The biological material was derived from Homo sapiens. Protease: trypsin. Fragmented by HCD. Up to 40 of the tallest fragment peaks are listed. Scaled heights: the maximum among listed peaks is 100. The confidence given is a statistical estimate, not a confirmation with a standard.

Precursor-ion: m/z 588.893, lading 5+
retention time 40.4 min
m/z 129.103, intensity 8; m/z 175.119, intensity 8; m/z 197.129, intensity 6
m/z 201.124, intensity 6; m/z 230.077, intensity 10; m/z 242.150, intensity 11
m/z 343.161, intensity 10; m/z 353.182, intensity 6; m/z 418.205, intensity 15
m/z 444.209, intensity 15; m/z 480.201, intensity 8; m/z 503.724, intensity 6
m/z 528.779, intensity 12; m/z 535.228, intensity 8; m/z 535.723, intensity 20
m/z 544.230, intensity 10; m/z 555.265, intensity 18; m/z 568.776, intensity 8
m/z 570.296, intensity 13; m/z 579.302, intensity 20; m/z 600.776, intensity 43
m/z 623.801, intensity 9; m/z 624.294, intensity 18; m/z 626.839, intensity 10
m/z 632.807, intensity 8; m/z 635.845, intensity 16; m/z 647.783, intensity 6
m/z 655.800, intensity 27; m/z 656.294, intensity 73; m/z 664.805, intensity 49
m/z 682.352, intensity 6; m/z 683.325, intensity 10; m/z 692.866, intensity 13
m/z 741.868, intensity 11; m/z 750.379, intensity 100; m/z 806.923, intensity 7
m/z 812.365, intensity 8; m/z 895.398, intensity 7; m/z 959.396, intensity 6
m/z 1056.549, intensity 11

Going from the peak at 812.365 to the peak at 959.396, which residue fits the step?
That is a gap of 147.031, so it matches methionine (M) with oxidation (residue mass 147.035).

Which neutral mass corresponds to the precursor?
From (m/z − 1.00728) × 5 we get 2939.429 Da.

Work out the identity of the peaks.
175.119 is y1 +R | 418.205 is y3 +NE | 555.265 is y4 +H | 683.325 is y5 +Q | 812.365 is y6 +E | 959.396 is y7 +M(ox) | 480.201 is y7(2+) | 544.230 is y8(2+) +Q | 600.776 is y9(2+) +L | 664.805 is y10(2+) +Q | 682.352 is b6 | 1056.549 is b9 +FQV | 528.779 is b9(2+) | 579.302 is b10(2+) +T | 635.845 is b11(2+) +L | 692.866 is b12(2+) +N | 750.379 is b13(2+) +D | 806.923 is b14(2+) +I | 895.398 is y7-64 | 535.228 is y8-18(2+) | 535.723 is y8-17(2+) | 568.776 is y9-64(2+) | 632.807 is y10-64(2+) | 655.800 is y10-18(2+) | 656.294 is y10-17(2+) | 570.296 is b10-18(2+) | 626.839 is b11-18(2+) | 741.868 is b13-17(2+) | 201.124 is internal-VT | 230.077 is internal-ND | 242.150 is internal-IQ | 343.161 is internal-LND | 444.209 is internal-TLND

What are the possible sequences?
KEVTSHFQVTLNDIQLQM(ox)EQHNER (99%)

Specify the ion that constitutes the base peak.
mz=750.379; ion=b13(2+); description=the first 13 residues (KEVTSHFQVTLND), charge 2+

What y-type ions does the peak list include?
y1, y3, y4, y5, y6, y7, y8, y9 and y10.

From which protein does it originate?
Alpha-taxilin (TXLNA, P40222), residues 271 to 294.

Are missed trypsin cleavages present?
Missed sites: 1, after K1.